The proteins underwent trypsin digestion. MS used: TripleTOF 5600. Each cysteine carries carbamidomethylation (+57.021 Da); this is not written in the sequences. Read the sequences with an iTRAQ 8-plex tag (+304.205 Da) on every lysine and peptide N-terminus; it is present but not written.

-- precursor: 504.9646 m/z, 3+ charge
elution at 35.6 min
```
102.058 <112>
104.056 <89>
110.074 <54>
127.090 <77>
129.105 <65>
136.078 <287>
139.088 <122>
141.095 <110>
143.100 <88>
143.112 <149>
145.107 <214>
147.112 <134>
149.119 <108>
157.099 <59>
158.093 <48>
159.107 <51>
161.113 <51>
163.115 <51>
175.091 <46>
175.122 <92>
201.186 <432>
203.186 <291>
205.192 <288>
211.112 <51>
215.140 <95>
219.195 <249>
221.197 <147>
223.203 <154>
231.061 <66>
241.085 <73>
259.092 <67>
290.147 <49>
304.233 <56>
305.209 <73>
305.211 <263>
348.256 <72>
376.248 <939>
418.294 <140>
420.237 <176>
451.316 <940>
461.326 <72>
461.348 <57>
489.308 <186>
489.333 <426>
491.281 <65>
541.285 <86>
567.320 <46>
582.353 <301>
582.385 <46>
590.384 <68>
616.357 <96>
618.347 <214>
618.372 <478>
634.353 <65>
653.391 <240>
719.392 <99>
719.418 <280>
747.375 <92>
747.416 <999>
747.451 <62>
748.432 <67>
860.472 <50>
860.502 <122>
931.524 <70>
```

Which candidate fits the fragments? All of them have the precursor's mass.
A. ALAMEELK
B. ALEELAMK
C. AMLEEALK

B; ALEELAMK. Count of matched b and y ions: 3 for A, 8 for B and 2 for C.

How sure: firm, 99%
Peak labels:
259.092: internal EE
305.211: whole tag
348.256: a1
376.248: b1
451.316: y1
489.333: b2
582.353: y2
590.384: a3
618.372: b3
653.391: y3
719.418: a4
747.416: b4
860.502: b5